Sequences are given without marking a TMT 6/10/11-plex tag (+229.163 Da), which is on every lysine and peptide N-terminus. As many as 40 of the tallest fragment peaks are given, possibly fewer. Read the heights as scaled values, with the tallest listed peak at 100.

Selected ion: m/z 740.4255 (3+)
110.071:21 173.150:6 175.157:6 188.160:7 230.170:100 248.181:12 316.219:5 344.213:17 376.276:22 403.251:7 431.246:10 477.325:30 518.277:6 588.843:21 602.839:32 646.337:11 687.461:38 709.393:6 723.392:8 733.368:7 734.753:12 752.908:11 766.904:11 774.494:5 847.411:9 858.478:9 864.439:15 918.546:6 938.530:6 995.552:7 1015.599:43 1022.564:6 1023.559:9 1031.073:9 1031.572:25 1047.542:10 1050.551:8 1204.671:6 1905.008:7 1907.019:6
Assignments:
376.276,y1
477.325,y2
687.461,y4
774.494,y5
918.546,y7
1015.599,y8
938.530,y15++
344.213,b1
431.246,b2
518.277,b3
646.337,b4
733.368,b5
847.411,b7
1204.671,b8
602.839,b8++
723.392,b11++
766.904,b12++
316.219,a1
403.251,a2
734.753,precursor-NH3+++
230.170,tag ion
Plausible peptides:
* NSSQSGGKPGSSPITK - near certain, 99%
Mods: only the fixed ones
Theoretical neutral mass: 2218.2526 Da
Mass error: +0.9 ppm
Share of listed intensity explained: 66%
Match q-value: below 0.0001
Taxon: Homo sapiens

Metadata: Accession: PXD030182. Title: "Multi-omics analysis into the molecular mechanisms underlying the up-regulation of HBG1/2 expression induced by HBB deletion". Taxonomy: Homo sapiens. The sample: strain: HUDEP2; material: cells; mixed conditions: wild type and HBB knockout. The protease here was trypsin. Instrument used: LTQ Orbitrap. Fragmentation used: HCD.